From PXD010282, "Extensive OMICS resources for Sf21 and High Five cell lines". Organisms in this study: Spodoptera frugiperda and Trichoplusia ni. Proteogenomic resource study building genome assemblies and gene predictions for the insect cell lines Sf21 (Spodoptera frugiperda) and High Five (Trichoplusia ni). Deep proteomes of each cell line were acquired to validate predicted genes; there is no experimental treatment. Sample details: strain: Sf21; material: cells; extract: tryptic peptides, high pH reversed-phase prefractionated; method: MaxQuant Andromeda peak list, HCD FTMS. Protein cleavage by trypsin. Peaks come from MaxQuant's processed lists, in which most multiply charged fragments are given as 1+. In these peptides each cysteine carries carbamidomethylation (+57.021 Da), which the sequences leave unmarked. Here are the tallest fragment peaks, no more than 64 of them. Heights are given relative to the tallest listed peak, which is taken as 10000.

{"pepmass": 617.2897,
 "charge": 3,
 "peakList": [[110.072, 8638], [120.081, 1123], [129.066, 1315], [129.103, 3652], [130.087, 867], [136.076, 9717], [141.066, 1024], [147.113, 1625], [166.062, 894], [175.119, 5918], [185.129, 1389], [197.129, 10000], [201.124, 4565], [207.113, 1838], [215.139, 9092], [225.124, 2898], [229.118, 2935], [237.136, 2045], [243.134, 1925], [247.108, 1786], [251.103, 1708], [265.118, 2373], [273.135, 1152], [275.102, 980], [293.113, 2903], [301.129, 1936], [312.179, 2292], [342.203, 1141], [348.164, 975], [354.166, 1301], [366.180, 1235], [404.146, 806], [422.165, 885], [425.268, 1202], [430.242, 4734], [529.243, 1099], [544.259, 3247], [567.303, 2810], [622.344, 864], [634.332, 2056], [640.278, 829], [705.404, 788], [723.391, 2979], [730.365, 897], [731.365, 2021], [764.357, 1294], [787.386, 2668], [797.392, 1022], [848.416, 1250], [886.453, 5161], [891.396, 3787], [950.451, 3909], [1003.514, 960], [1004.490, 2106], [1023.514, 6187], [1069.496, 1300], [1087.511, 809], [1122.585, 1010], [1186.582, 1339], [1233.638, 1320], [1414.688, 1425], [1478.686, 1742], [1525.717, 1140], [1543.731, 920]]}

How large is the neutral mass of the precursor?
M = (m/z − 1.00728) × 3 = 1848.847 Da.

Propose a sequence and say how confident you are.
ELEYEVHYTNM(ox)IHR
Est. probability: 0.99

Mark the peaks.
H immonium = 110.07, Y immonium = 136.08, y1 = 175.12, a2 = 215.14, b2-H2O = 225.12, b2 = 243.13, y2 = 312.18, internal EVH-H2O = 348.16, b3-H2O = 354.17, internal EVH = 366.18, internal YEVH = 529.24, y8(2+) = 544.26, y5-CH4SO = 622.34, y6-CH4SO = 723.39, y6 = 787.39, y7-CH4SO = 886.45, y7 = 950.45, y8-CH4SO = 1023.51, y8-H2O = 1069.50, y8 = 1087.51, y9-CH4SO = 1122.59, y9 = 1186.58, y11-CH4SO = 1414.69, y11 = 1478.69, y12-CH4SO = 1543.73

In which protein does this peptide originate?
Sortilin-related receptor (LOC118267786, A0A9R0D2J0, Spodoptera frugiperda), residues 2000 to 2013; the same sequence is also encoded elsewhere (other genes: 1).

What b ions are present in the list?
b2.